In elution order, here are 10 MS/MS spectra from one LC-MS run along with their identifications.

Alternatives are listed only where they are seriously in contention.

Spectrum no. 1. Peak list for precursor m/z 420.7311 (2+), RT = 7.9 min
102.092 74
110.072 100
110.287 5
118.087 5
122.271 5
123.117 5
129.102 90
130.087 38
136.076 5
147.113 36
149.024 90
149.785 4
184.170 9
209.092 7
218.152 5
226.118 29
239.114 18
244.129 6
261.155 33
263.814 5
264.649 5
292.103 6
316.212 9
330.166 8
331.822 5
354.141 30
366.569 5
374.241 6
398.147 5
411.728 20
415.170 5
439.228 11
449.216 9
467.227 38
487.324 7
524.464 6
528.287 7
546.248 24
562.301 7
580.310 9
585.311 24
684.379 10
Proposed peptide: HTDILNK (firm, 98%)
Formula: C36H61N11O12; Mass error: -2.9 ppm; Precursor neutral mass: 839.448 Da
Labelled peaks: Imm-H 110.072, y1-18 129.102, y1-17 130.087, b4 467.227, y1 147.113, y2 261.155, b3 354.141, precursor-18(2+) 411.728, b2 239.114, a4 439.228, b5 580.310, b4-18 449.216, internal TDI 330.166, y4 487.324, b5-18 562.301, y2-17 244.129, y3 374.241

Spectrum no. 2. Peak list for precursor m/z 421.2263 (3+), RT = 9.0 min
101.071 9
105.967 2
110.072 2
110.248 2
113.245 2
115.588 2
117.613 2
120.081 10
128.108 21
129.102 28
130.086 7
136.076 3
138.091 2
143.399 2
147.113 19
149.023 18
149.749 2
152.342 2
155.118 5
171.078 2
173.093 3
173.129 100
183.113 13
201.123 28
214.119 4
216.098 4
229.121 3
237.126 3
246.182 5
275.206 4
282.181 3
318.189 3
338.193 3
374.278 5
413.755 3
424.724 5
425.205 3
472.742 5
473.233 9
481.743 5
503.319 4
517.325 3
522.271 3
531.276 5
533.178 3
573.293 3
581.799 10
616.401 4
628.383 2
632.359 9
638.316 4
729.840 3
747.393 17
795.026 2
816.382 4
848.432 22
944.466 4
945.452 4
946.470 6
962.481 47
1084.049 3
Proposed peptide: VTVNTDEEKVK (firm, 99%)
Formula: C53H92N14O21; Mass error: +0.7 ppm; Precursor neutral mass: 1260.657 Da
Labelled peaks: a2 173.129, y8 962.481, b2 201.123, y1-18 129.102, y7 848.432, y1 147.113, y6 747.393, b2-18 183.113, y10(2+) 581.799, y8-17(2+) 473.233, y5 632.359, y1-17 130.086, y9(2+) 531.276, y8(2+) 481.743, y3 374.278, y8-18(2+) 472.742, y7(2+) 424.724, y2 246.182, y8-18 944.466, y8-17 945.452, internal NT 216.098, internal VN 214.119, y4 503.319, y10-17(2+) 573.293, y9-18(2+) 522.271, b3-18 282.181

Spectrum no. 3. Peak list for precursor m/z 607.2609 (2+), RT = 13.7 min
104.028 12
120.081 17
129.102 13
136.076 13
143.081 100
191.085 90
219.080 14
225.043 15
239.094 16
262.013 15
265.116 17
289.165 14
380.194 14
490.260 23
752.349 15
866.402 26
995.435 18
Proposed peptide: SMENFDNQTK (good, 90%)
Formula: C49H76N14O20S; Mass error: -0.7 ppm; Precursor neutral mass: 1212.507 Da
Labelled peaks: a2 191.085, y7 866.402, y4 490.260, y8 995.435, Imm-F 120.081, y6 752.349, b2 219.080, y1-18 129.102

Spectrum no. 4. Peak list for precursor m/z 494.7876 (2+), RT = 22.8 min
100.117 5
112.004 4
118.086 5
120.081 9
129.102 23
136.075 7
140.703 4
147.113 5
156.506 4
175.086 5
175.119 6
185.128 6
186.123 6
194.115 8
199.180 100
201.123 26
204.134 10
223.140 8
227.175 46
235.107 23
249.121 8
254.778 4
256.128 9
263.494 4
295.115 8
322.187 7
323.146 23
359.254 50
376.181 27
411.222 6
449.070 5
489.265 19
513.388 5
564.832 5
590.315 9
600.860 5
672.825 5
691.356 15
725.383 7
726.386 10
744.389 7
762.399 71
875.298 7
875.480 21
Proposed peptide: LLATTLGDGK (firm, 99%)
Formula: C43H77N11O15; Mass error: +0.6 ppm; Precursor neutral mass: 987.561 Da
Labelled peaks: a2 199.180, y8 762.399, b2 227.175, y4 376.181, y1-18 129.102, y9 875.480, y5 489.265, y7 691.356, y2 204.134, y6 590.315, y8-18 744.389, y2-18 186.123, internal LA 185.128, y1 147.113

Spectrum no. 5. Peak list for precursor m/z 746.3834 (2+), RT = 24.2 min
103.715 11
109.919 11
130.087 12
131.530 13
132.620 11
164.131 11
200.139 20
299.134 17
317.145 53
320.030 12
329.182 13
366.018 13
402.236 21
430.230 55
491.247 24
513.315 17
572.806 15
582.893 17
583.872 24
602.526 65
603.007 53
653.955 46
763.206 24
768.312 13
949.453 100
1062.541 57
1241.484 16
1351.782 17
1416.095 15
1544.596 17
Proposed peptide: TTNLISSGNITNEK (good, 90%)
Formula: C61H106N18O25; Mass error: -3.6 ppm; Precursor neutral mass: 1490.752 Da
Labelled peaks: y9 949.453, y10 1062.541, b4 430.230, b3 317.145, y4 491.247, a4 402.236, b3-18 299.134, internal TNL 329.182, y1-17 130.087

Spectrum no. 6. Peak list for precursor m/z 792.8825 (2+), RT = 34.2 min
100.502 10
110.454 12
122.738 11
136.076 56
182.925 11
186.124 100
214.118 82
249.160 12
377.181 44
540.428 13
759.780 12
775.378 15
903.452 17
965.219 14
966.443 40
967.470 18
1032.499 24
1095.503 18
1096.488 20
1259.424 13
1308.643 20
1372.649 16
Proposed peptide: NVYIEGVNVSDM[Oxidation]TK (good, 90%)
Formula: C67H109N17O25S; Mass error: +0.2 ppm; Precursor neutral mass: 1583.750 Da
Labelled peaks: a2 186.124, b2 214.118, Imm-Y 136.076, b3 377.181, y9 966.443, y10 1095.503

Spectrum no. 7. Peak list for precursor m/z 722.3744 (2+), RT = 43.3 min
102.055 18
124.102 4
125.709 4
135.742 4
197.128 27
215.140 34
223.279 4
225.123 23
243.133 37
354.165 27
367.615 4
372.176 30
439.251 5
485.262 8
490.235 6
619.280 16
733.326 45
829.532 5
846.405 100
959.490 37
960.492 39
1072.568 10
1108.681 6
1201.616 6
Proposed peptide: ELELIINENNSR (firm, 99%)
Formula: C60H102N18O23; Mass error: -1.6 ppm; Precursor neutral mass: 1442.734 Da
Labelled peaks: y7 846.405, y6 733.326, y8 M+1 960.492, b2 243.133, y8 959.490, a2 215.140, b3 372.176, b3-18 354.165, b2-18 225.123, a1 102.055, y5 619.280, y9 1072.568, b4 485.262, y10 1201.616, y4 490.235

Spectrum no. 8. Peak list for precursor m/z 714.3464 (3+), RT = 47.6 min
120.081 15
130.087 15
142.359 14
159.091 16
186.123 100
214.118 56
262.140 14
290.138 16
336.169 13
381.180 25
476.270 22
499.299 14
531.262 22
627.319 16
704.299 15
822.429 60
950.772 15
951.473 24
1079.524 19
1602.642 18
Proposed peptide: NVETSLTDTTQEAQFTIDK (good, 90%)
Formula: C90H145N23O37; Mass error: +0.1 ppm; Precursor neutral mass: 2140.017 Da
Labelled peaks: a2 186.123, y7 822.429, b2 214.118, y8 951.473, y9-18(2+) 531.262, y4 476.270, y9 1079.524, y1-17 130.087, Imm-F 120.081, y2 262.140

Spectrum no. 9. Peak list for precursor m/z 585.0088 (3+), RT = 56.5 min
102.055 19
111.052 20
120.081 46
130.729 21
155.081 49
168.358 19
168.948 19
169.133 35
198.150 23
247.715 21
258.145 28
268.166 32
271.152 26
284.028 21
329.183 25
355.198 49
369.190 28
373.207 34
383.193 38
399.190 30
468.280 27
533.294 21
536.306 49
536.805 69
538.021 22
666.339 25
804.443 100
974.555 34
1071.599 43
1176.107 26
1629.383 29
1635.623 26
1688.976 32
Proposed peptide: IGTTIPVPGIDTSIIQK (good, 90%)
Formula: C79H137N19O25; Mass error: +0.7 ppm; Precursor neutral mass: 1752.005 Da
Labelled peaks: y7 804.443, b4-18 355.198, y10(2+) 536.306, y10 1071.599, internal PGID 383.193, y9 974.555, b4 373.207, internal PGI 268.166, y2-17 258.145, b5-18 468.280

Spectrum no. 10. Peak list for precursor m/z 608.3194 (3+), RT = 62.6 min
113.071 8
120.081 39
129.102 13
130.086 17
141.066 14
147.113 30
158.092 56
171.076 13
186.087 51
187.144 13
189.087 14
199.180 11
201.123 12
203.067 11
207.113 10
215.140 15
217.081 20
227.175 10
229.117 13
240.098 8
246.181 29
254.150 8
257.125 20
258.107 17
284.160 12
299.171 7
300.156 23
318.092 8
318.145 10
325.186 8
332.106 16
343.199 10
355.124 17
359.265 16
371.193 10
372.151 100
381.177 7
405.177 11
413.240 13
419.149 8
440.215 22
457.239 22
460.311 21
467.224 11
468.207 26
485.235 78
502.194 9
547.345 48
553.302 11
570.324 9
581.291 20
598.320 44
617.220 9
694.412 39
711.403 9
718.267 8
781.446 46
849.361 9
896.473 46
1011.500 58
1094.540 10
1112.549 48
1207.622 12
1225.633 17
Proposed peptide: NAADIILTDDSFSTIVK (firm, 99%)
Formula: C80H131N19O29; Mass error: +0.2 ppm; Precursor neutral mass: 1821.936 Da
Labelled peaks: b4 372.151, b5 485.235, y9 1011.500, a2 158.092, b2 186.087, y10 1112.549, y5 547.345, y7 781.446, y8 896.473, b6 598.320, Imm-F 120.081, y6 694.412, y1 147.113, y2 246.181, b5-17 468.207, internal ADI 300.156, a5 457.239, y4 460.311, b3 257.125, b6-17 581.291, internal TD 217.081, b4-17 355.124, internal AAD 258.107, y1-17 130.086, y11 1225.633, internal TDD 332.106, y3 359.265, internal LT 215.140, internal ST 189.087, y1-18 129.102, internal DI 229.117, internal LT-28 187.144, internal ADII 413.240, internal ST-18 171.076, y11-18 1207.622, internal DI-28 201.123, internal DS 203.067, internal II-28 199.180, b5-18 467.224, y10-18 1094.540, internal II 227.175, internal AADI 371.193, b7 711.403, a6 570.324, b3-17 240.098, internal DDS 318.092

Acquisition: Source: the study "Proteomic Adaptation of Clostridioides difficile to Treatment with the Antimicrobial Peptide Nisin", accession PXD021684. Derived from Clostridioides difficile 630. Sample conditions: strain: 630Δerm; genotype: wild type; material: cells; medium: brain heart infusion; treatment: none (control, before nisin); time: 0 min; extract: membrane fraction; method: Q Exactive, top10 DDA. The proteins underwent trypsin digestion. The method of fragmentation was HCD.